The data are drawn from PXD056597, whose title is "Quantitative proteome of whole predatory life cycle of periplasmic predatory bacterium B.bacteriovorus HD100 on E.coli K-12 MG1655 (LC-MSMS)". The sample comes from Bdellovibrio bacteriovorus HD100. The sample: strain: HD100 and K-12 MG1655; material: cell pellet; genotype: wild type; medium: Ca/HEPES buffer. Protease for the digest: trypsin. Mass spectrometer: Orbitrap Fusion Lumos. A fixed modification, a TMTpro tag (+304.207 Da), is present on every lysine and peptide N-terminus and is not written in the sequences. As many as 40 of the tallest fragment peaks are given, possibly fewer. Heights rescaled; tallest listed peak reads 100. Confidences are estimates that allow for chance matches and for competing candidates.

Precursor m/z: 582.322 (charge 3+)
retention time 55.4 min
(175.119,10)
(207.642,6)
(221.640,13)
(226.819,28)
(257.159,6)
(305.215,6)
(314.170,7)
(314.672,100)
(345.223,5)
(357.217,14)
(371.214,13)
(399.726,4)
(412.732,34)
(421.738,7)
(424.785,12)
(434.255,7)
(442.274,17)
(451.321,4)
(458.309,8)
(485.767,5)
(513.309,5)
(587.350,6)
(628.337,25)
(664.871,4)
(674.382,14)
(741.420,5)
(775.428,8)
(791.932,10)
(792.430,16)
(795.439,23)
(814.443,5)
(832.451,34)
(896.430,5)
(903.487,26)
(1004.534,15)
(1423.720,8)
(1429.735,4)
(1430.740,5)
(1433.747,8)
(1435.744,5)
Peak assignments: 175.12 [y1], 221.64 [b1(2+)], 257.16 [b2(2+)], 305.22 [intact tag], 314.67 [b3(2+)], 345.22 [y3], 371.21 [b4(2+)], 412.73 [b5-18(2+)], 421.74 [b5(2+)], 442.27 [b1], 458.31 [y4], 485.77 [b7(2+)], 513.31 [b2], 587.35 [y5], 628.34 [b3], 674.38 [y6], 741.42 [b4], 775.43 [y7], 814.44 [y8-18], 832.45 [y8], 903.49 [y9], 1004.53 [y10]
Call: HADLTAGTSELIGR [very strong, 99%]
Theoretical neutral mass: 1743.9440 Da; Bond coverage: 12 of 13; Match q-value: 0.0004; Protein's organism: Bdellovibrio bacteriovorus